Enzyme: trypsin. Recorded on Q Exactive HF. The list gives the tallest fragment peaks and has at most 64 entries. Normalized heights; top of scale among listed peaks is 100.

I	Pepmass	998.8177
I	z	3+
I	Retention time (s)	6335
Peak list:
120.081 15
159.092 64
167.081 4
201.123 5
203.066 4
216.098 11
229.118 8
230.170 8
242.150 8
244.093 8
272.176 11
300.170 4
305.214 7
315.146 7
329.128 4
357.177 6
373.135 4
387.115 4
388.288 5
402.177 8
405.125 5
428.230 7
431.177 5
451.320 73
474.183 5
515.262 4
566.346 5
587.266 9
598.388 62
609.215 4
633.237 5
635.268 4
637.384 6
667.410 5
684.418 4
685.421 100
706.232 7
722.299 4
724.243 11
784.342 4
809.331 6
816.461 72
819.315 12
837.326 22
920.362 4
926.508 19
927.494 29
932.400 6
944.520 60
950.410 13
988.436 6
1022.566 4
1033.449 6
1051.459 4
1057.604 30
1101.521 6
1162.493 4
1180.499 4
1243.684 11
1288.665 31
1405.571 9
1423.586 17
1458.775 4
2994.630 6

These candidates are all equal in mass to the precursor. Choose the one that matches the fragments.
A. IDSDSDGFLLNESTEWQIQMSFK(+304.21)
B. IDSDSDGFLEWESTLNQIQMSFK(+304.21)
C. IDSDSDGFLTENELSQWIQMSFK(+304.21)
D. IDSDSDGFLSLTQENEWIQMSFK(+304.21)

Candidate C: IDSDSDGFLTENELSQWIQMSFK(+304.21). The matched b and y ions number 11 for A, 11 for B, 16 for C and 12 for D.

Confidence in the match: 0.99
Peaks accounted for: 120.081 = Imm-F; 159.092 = Imm-W; 201.123 = a2; 203.066 = DS internal; 216.098 = SQ internal; 229.118 = b2; 242.150 = IQ internal; 244.093 = EN internal; 272.176 = WI-28 internal; 300.170 = WI internal; 305.214 = cleaved tag; 315.146 = QW internal; 357.177 = NEL internal; 373.135 = ENE internal; 402.177 = SQW internal; 405.125 = DSDS internal; 428.230 = QWI internal; 431.177 = b4; 451.320 = y1; 474.183 = TENE internal; 515.262 = LSQW internal; 598.388 = y2; 633.237 = b6; 667.410 = y3-18; 685.421 = y3; 809.331 = a8; 816.461 = y4; 819.315 = b8-18; 837.326 = b8; 926.508 = y5-18; 927.494 = y5-17; 932.400 = b9-18; 944.520 = y5; 950.410 = b9; 1033.449 = b10-18; 1051.459 = b10; 1057.604 = y6; 1162.493 = b11-18; 1180.499 = b11; 1243.684 = y7; 1405.571 = b13-18; 1423.586 = b13; 1458.775 = y9